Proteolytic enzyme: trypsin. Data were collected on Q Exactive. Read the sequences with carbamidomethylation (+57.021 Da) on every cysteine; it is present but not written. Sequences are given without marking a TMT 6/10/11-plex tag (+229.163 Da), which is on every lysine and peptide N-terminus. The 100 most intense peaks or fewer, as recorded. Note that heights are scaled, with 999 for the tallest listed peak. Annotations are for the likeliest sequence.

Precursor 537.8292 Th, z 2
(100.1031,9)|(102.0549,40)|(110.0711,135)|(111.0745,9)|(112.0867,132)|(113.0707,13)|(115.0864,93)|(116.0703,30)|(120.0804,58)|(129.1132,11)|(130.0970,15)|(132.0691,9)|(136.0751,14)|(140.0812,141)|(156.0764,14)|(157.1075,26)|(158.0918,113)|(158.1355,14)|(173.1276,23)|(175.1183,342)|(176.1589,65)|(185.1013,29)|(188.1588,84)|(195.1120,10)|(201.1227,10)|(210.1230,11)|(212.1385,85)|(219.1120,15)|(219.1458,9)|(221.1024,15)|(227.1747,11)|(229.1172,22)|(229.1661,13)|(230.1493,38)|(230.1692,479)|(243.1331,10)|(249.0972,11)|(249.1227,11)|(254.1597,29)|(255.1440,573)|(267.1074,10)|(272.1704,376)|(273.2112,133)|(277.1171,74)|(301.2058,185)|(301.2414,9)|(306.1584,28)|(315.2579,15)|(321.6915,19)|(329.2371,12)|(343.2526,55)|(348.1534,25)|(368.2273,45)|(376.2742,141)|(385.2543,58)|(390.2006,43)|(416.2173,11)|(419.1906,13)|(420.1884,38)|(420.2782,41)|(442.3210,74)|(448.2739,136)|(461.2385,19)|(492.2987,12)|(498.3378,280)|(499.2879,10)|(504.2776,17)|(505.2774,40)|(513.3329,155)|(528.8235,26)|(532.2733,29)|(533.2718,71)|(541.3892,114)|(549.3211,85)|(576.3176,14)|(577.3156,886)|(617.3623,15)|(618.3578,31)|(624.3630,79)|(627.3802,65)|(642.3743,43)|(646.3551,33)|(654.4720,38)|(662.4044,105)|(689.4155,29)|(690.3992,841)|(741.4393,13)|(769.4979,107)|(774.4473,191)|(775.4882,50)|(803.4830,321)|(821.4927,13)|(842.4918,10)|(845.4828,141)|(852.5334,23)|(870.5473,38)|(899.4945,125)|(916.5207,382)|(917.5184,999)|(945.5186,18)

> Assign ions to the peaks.
577.3156 → b(3)
690.3992 → b(4)
255.1440 → y(2)-NH3
230.1692 → intact tag
272.1704 → y(2)
175.1183 → y(1)
803.4830 → b(5)
498.3378 → y(4)
774.4473 → y(6)
301.2058 → b(1)
448.2739 → b(2)
273.2112 → a(1)
112.0867 → R-NH3 immonium
158.0918 → y(1)-NH3
662.4044 → a(4)
549.3211 → a(3)
277.1171 → int. FE
627.3802 → y(5)
120.0804 → F immonium
385.2543 → y(3)
775.4882 → a(5)
368.2273 → y(3)-NH3
390.2006 → int. FEI
420.2782 → a(2)
102.0549 → E immonium
254.1597 → y(2)-H2O
528.8235 → prec-H2O^2
157.1075 → y(1)-H2O
227.1747 → int. II
129.1132 → R immonium
249.1227 → int. FE-CO
243.1331 → int. EI

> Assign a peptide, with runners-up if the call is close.
#1 AFEIIPR	0.99

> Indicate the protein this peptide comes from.
T-complex protein 1 subunit eta (NEMVEDRAFT_v1g238513, A7RIF0), residues 440 to 446.

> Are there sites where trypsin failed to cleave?
The peptide contains none.